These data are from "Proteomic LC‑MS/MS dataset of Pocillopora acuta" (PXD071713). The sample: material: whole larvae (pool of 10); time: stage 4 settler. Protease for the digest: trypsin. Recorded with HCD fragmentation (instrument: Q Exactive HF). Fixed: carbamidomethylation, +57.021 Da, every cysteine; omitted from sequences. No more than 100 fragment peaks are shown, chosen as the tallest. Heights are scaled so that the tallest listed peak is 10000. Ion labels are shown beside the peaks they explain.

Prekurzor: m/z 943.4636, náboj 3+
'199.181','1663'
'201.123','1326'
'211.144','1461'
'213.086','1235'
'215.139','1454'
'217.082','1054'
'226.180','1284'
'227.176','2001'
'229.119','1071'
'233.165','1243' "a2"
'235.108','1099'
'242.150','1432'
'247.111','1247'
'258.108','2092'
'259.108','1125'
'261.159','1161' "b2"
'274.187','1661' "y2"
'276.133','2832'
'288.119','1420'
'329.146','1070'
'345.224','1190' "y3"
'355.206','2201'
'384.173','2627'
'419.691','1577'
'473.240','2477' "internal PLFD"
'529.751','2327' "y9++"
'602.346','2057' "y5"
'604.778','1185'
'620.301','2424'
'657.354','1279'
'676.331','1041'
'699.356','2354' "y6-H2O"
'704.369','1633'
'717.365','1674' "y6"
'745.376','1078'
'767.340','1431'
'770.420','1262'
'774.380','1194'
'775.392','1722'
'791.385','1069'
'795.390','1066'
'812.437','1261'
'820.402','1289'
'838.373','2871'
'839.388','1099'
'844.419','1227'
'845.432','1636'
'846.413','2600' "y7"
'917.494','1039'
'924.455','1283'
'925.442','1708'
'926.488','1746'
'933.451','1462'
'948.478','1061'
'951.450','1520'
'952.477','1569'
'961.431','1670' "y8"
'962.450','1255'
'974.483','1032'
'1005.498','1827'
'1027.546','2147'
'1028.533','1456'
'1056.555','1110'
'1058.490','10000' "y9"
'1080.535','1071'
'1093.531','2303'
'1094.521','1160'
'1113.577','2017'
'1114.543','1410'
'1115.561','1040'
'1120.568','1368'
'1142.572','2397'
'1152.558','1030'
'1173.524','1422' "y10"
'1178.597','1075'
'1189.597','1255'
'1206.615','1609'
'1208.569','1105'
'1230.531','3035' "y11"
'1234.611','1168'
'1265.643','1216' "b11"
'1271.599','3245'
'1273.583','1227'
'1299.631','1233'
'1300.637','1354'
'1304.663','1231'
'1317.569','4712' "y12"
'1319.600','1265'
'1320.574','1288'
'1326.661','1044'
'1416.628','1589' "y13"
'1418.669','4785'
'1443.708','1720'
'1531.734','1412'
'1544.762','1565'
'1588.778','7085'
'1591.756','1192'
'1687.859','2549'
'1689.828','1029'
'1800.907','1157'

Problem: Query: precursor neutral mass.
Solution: 2827.369 Da, which is the difference m/z − 1.00728 multiplied by 3.

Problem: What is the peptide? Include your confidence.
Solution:
#1 LFPLFDIAYQGFVSGDPDEDAWAVR [high, 90%]